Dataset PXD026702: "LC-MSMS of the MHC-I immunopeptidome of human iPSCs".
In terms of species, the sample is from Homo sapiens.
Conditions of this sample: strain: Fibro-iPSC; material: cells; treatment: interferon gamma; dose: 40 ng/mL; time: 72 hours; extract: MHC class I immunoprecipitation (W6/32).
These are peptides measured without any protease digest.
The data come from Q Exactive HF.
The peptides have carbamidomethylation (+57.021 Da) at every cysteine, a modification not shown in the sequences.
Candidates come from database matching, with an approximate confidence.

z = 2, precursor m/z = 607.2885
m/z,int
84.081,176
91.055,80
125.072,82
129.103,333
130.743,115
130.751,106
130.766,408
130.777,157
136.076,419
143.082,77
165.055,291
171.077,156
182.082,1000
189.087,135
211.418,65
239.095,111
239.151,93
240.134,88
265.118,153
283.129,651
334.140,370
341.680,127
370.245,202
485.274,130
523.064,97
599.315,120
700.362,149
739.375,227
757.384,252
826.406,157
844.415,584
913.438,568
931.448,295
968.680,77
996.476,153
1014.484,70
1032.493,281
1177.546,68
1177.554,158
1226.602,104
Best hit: KQIDNTGSSTY (confidence 99%)
Formula: C50H80N14O21; Monoisotopic mass: 1212.5622 Da; Mass error: +0.2 ppm; Explained intensity: 68%; Backbone bonds with an ion: 8 of 10; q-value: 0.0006; Protein match: Palmitoyltransferase ZDHHC18 (ZDHHC18, Q9NUE0); Residues the ladder does not order: K1-I3
Peak assignments:
84.081: imm K-NH3
136.076: imm Y
171.077: int(ST-H2O)
182.082: y1+
189.087: int(ST)
239.151: b2-H2O+
240.134: b2-NH3+
265.118: y2-H2O+
283.129: y2+
341.680: b6-H2O++
370.245: b3+
485.274: b4+
599.315: b5+
700.362: b6+
739.375: b7-H2O+
757.384: b7+
826.406: b8-H2O+
844.415: b8+
913.438: b9-H2O+
931.448: b9+
1014.484: b10-H2O+
1032.493: b10+